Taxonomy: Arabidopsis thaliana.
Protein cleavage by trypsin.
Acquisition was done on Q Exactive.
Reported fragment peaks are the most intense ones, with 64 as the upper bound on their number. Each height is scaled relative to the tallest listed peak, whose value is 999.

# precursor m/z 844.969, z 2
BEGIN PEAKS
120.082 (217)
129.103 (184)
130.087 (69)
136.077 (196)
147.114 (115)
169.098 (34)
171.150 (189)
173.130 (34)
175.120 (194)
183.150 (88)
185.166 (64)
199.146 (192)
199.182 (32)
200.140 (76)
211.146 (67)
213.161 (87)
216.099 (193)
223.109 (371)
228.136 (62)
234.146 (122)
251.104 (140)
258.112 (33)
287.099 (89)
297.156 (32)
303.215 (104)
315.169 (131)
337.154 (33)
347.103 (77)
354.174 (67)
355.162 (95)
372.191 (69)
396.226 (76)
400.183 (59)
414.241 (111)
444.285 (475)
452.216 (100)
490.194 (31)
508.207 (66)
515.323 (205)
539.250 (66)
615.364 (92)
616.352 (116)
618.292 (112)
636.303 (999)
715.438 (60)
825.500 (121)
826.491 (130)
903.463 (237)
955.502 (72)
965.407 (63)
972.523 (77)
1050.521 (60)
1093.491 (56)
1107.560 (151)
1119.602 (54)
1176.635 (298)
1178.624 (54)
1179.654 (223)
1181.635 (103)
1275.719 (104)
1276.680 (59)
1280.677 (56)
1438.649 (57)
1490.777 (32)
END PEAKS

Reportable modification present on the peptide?
No, none.

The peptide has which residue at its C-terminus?
K (lysine).

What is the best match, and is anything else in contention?
VVSQVGFQESIAPLSK (0.99)

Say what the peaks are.
147.11 -> y1 | 234.15 -> y2 | 444.29 -> y4 | 515.32 -> y5 | 715.44 -> y7 | 1119.60 -> y10 | 1176.64 -> y11 | 1275.72 -> y12 | 1490.78 -> y14 | 199.15 -> b2 | 414.24 -> b4 | 129.10 -> y1-H2O | 130.09 -> y1-NH3 | 955.50 -> y9-NH3 | 396.23 -> b4-H2O | 171.15 -> a2 | 297.16 -> int(VSQ-H2O) | 315.17 -> int(VSQ) | 372.19 -> int(SQVG) | 120.08 -> F immonium